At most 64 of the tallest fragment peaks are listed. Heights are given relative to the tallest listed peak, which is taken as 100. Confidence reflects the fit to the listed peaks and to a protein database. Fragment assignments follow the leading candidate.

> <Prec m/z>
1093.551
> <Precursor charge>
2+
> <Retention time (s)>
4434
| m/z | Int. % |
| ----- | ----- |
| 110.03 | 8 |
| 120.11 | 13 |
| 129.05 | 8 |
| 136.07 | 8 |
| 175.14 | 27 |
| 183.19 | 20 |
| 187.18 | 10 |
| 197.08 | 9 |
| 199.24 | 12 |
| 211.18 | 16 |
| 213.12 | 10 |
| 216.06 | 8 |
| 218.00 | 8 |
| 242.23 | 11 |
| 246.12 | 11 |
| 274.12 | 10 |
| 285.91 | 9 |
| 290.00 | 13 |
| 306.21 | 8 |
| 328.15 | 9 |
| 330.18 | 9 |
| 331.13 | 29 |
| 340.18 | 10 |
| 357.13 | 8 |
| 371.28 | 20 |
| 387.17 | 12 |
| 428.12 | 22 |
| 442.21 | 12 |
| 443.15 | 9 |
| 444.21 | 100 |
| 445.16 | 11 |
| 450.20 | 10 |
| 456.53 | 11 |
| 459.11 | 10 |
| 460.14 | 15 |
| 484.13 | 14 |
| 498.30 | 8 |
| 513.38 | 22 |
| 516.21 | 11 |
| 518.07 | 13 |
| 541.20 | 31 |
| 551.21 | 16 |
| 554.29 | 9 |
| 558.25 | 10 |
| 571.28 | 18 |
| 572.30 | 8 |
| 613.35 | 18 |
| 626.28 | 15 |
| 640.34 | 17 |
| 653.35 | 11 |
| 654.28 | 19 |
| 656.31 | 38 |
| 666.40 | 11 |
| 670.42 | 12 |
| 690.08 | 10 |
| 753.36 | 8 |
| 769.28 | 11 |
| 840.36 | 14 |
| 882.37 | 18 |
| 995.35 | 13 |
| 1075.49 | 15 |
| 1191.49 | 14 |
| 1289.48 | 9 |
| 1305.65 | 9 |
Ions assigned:
175.14 → y1 +R
290.00 → y2 +D
387.17 → y3 +P
444.21 → y4 +G
656.31 → y6 +PD
769.28 → y7 +L
1289.48 → y12
211.18 → b2 +IP
484.13 → b4 +LC[Carbamidomethyl]
541.20 → b5 +G
654.28 → b6 +L
753.36 → b7 +V
306.21 → b3-H2O
183.19 → a2
626.28 → a6
840.36 → y8 or b8
136.07 → imm Y
445.16 → y4 M+1
Peptide candidates: {"IPLC[Carbamidomethyl]GLVSGYNATALPDGPDR": "99%"}
Formula: C95H152N26O31S
Bonds covered: 12 of 20
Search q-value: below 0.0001
Measured neutral mass: 2185.087 Da
Order not shown by the fragments: I1-P2, L3-C4, S8-G9, Y10-A14, P16-D17

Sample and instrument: Sampled organism(s): Salmonella phage SPN3US. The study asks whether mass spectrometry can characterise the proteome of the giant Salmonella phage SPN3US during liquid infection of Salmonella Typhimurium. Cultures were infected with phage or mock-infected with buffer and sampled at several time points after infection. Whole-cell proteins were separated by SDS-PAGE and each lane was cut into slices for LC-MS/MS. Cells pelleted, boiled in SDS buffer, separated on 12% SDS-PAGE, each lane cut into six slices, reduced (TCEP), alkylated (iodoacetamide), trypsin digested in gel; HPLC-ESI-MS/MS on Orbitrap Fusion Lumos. The sample: material: cells; medium: M9CA medium with glucose. Cleavage enzyme: trypsin. MS/MS acquired on Orbitrap Fusion Lumos. Fragments were measured at unit resolution, so match them within 0.5 m/z.